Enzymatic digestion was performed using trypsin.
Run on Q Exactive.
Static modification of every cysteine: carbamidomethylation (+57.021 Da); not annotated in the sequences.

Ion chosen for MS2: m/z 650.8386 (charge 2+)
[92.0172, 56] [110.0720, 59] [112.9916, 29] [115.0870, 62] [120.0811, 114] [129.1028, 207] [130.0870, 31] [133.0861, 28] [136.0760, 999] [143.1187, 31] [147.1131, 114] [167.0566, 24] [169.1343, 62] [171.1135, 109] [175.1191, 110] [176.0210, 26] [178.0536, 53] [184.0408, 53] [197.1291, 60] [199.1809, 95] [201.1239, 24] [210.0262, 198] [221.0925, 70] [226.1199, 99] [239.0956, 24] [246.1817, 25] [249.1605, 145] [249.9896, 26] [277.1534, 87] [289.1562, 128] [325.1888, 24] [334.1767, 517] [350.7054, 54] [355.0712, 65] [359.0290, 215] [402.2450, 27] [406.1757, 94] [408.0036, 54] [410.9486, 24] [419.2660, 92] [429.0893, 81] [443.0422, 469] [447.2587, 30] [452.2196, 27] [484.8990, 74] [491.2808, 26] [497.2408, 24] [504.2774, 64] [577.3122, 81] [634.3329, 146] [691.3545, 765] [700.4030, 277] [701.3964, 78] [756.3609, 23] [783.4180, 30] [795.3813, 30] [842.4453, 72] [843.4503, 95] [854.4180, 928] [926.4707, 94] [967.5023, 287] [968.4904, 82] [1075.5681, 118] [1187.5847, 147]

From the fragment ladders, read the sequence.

A neutral mass of 1299.663 Da follows from the precursor at m/z 650.8386 with charge 2+.

In the y series, reading runs from the C-terminus and begins at water plus a proton (19.018):
y1 175.1191: +156.1013 = R
y? 577.3122: +402.1931 = residues left unassigned
y? 634.3329: +57.0207 = G
y? 691.3545: +57.0216 = G
y? 854.4180: +163.0635 = Y
y? 967.5023: +113.0843 = L/I
y? 1187.5847: +220.0824 = possibly G + Y (order not shown)
What is left from the last y ion to MH+: 113.09 = L/I

Reading from the N-terminal end, the b series starts at a proton (1.007):
b2 171.1135: +170.1062 = possibly A + V, or G + L/I (order not shown)
b3 334.1767: +163.0632 = Y
b4 447.2587: +113.0820 = L/I

Across the two ladders, b 171.1135 to the complement of y 1187.5847: 57.02 = G

Partial sequence: LGYLYGG<gap 402.1931>R. Each L may be isoleucine.

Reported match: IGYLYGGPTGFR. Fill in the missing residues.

402.1931 Da is PTGF, whose residues add up to 402.190.
Its calculated mass is 1299.661 Da, and the precursor gives 1299.663.

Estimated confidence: secure, 99%
Ions assigned:
- 136.08: Y immonium
- 854.42: y8
- 691.35: y7
- 334.18: b3
- 967.50: y9
- 1187.58: y11
- 634.33: y6
- 249.16: int. YL-28
- 120.08: F immonium
- 175.12: y1
- 171.11: b2
- 419.27: a4
- 277.15: int. YL
- 577.31: y5
- 221.09: int. GY
- 143.12: a2
- 447.26: b4
- 497.24: int. GYLY